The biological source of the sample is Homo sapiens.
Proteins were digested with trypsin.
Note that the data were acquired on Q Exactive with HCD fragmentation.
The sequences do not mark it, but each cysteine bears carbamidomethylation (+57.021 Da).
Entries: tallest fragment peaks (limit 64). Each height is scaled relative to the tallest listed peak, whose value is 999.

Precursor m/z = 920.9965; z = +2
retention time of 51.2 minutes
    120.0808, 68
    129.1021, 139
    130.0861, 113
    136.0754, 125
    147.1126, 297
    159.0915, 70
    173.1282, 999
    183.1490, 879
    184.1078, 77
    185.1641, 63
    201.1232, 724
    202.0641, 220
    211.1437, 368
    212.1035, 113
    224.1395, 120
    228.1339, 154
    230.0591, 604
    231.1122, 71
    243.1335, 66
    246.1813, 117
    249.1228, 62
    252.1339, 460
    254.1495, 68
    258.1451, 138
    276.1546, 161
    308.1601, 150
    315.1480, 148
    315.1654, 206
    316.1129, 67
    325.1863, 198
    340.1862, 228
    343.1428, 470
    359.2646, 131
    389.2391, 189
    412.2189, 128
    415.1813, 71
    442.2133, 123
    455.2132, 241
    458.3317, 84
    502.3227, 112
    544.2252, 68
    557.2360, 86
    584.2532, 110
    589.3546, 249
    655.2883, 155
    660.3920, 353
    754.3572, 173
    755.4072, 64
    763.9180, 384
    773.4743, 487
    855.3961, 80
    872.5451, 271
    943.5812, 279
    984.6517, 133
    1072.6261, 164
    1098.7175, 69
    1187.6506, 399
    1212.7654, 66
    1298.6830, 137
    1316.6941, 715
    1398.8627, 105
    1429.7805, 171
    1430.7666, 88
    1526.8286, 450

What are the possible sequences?
  SLNPIEDEAVIASLLEK [0.99]

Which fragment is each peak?
y(1) = 147.11, y(2) = 276.15, y(3) = 389.24, y(4) = 502.32, y(5) = 589.35, y(6) = 660.39, y(7) = 773.47, y(8) = 872.55, y(9) = 943.58, y(10) = 1072.63, y(11) = 1187.65, y(12) = 1316.69, y(13) = 1429.78, y(14) = 1526.83, y(14)^2 = 763.92, b(2) = 201.12, b(3) = 315.17, b(4) = 412.22, y(1)-H2O = 129.10, y(1)-NH3 = 130.09, y(2)-H2O = 258.15, y(12)-H2O = 1298.68, y(14)-NH3^2 = 755.41, a(2) = 173.13, int PI-CO = 183.15, int NP-CO = 184.11, int PI = 211.14, int NP = 212.10, int LN = 228.13, int IE = 243.13, int DEA = 316.11, int LNP = 325.19, int PIE = 340.19, int DEAV = 415.18, int PIED = 455.21, int PIEDE = 584.25, int PIEDEA = 655.29

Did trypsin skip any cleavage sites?
No.

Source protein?
RNA cytosine C(5)-methyltransferase NSUN2 (NSUN2, Q08J23), residues 322 to 338.